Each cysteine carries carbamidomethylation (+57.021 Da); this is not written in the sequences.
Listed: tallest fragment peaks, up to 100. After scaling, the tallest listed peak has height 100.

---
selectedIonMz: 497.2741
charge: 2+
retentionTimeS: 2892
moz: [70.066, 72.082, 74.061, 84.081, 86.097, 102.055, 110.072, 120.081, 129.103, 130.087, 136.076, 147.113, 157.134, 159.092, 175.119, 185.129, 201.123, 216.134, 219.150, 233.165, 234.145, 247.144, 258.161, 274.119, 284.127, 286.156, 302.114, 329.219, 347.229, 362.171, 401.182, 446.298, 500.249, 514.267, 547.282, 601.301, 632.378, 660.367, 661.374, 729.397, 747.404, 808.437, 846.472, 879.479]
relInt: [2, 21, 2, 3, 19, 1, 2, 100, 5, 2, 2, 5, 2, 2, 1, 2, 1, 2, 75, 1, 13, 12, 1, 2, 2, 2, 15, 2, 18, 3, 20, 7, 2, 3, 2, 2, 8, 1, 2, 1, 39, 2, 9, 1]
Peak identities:
y1: 147.11
y2: 234.15
y3: 347.23
y4: 446.30
y5: 632.38
y6: 747.40
y7: 846.47
b2: 247.14
b3: 362.17
y1-H2O: 129.10
y1-NH3: 130.09
y2-H2O: 216.13
y3-H2O: 329.22
y6-H2O: 729.40
a2: 219.15
internal LS: 201.12
internal WV-CO: 258.16
internal DW-CO: 274.12
internal WV: 286.16
internal DW: 302.11
internal VDW: 401.18
internal VDWV: 500.25
internal DWVL: 514.27
imm V: 72.08
imm K-NH3: 84.08
imm L/I: 86.10
imm F: 120.08
imm W: 159.09
Peptide: FVDWVLSK, very strong
PTMs: none
Mass error: +0.5 ppm
Share of listed intensity explained: 93%
Bond coverage: 7 of 7
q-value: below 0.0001
Protein: Extracellular solute-binding protein (GPY51_08730, A0A6L9JQH3)
Location: 272-279
Neutral mass: 992.534 Da
Stretches of unproven order: none

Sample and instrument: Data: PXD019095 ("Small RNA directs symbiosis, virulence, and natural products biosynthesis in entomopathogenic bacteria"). The sample is from Photorhabdus laumondii. Protease used: trypsin. Instrument used: Q Exactive.